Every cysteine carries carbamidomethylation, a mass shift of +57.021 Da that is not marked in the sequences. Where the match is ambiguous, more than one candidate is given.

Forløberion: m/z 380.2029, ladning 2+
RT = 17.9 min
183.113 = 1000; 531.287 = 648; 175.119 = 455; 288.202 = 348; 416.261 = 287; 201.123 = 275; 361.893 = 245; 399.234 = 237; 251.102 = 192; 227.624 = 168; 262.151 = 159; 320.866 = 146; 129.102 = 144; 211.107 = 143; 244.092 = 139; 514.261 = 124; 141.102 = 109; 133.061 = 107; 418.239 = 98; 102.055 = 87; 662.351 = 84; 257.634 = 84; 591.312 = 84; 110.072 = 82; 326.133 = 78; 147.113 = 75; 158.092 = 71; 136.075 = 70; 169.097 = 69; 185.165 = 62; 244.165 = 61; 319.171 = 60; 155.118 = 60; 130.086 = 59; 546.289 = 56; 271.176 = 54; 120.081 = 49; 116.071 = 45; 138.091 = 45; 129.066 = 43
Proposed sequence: TVSPEAR [60%]; else EAELAAR [10%]; else VTTPDAR [10%]; else anything else [20%]
The fragments do not clearly separate these candidates.
Observed mass: 758.391 Da
Annotation (first sequence): 102.06 (imm. E); 158.09 (y1-17); 175.12 (y1); 183.11 (b2-18); 201.12 (b2); 227.62 (y4-18(2+)); 514.26 (b5)

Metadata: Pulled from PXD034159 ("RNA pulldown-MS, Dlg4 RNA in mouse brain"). Source species: Mus musculus. Sample details: material: brain lysate; extract: RNA pulldown eluate (biotin elution). Cleaved with trypsin. For these measurements the instrument was Q Exactive HF.